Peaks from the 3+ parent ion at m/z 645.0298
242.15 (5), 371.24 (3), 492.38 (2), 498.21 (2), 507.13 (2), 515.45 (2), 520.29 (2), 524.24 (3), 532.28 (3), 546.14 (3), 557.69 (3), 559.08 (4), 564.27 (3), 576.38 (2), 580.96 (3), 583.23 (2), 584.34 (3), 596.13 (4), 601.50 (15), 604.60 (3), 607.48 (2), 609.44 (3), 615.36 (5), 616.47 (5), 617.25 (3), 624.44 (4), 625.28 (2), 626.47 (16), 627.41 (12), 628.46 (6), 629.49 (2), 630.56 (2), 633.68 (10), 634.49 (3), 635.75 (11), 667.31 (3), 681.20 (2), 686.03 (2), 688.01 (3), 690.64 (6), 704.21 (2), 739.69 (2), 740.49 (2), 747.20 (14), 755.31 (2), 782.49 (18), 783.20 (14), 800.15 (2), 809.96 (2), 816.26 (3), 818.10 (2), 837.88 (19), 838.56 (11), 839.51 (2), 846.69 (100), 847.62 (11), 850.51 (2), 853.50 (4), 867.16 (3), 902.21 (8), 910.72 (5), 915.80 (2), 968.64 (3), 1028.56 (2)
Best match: IQQALIDALDLGDHAVIK (prob. 0.99)
Modifications: none; Calculated monoisotopic mass: 1932.0680 Da; Mass error: -0.2 ppm; Intensity explained: 46%; Bonds covered: 7 of 17; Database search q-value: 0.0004; Species: Butyrivibrio fibrisolvens; Measured neutral mass: 1932.068 Da; Order taken from the database: Q3-A4, D7-A8, L9-G12, D13-K18
Assignments: 846.69 = y16^2+, 782.49 = b7 or y15^2+, 626.47 = b12^2+, 601.50 = y17-H2O^3+, 747.20 = y14^2+, 633.68 = y12^2+, 690.64 = y13^2+, 910.72 = y17^2+, 853.50 = b8, 667.31 = b6

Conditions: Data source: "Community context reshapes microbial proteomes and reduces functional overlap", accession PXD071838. Enzyme: trypsin. Fragmentation type: CID. MS2 resolution: low (0.5 m/z tolerance).